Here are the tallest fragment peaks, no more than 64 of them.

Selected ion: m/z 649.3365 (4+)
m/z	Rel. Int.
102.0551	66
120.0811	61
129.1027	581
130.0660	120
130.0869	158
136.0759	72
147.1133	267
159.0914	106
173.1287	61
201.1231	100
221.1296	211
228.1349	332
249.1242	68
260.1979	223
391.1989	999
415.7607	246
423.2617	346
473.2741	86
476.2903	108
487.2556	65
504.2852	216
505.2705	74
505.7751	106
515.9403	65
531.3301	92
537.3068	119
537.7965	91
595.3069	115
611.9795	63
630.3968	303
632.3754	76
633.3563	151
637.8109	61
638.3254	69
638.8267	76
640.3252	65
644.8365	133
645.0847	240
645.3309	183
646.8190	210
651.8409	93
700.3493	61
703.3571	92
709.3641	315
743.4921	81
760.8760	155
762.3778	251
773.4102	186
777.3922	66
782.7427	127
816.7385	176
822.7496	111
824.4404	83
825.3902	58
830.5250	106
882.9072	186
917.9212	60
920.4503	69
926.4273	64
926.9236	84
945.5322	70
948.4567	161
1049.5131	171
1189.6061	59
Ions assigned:
* 147.1133 = y1+
* 531.3301 = y4+
* 630.3968 = y5+
* 743.4921 = y6+
* 830.5250 = y7+
* 415.7607 = y7++
* 945.5322 = y8+
* 473.2741 = y8++
* 537.7965 = y9++
* 1189.6061 = y10+
* 595.3069 = y10++
* 651.8409 = y11++
* 709.3641 = y12++
* 773.4102 = y13++
* 515.9403 = y13+++
* 782.7427 = y19+++
* 249.1242 = b2+
* 504.2852 = b4+
* 762.3778 = b6+
* 948.4567 = b7+
* 1049.5131 = b8+
* 646.8190 = b10++
* 703.3571 = b11++
* 760.8760 = b12++
* 825.3902 = b13++
* 882.9072 = b14++
* 926.4273 = b15++
* 816.7385 = b20+++
* 129.1027 = y1-H2O+
* 130.0869 = y1-NH3+
* 130.0660 = y2-NH3++
* 700.3493 = y12-H2O++
* 637.8109 = b10-H2O++
* 917.9212 = b15-NH3++
* 221.1296 = a2+
* 644.8365 = p-H2O++++
* 645.0847 = p-NH3++++
* 173.1287 = int SL-CO
* 201.1231 = int SL
* 102.0551 = imm E
* 120.0811 = imm F
* 159.0914 = imm W
* 645.3309 = p-NH3++++ isotope
* 926.9236 = b15++ isotope
Possible peptides:
- TFVREEWTKDIDEDSLVRVEK: secure, 99%
Modifications: none; Elemental formula: C114H180N30O39; Calculated monoisotopic mass: 2593.3024 Da; Mass error: +5.6 ppm; Backbone bonds with an ion: 15 of 20; From protein: Putative transposase, YhgA-like (SAMN02745219_03524, A0A1M6MTU8); Residues: 31-51; Stretches of unproven order: T1-F2, V3-R4, R18-E20

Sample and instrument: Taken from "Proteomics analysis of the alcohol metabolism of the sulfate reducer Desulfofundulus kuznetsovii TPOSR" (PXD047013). Biological source: Desulfofundulus sp. TPOSR. The sample: strain: TPOSR (DSM 110707); genome: GCF_011393055.1; material: cells; treatment: lactate (20 mM) as electron donor; time: mid-exponential phase. The digesting enzyme was trypsin. Spectra were acquired by HCD fragmentation; the instrument was Orbitrap Exploris 480.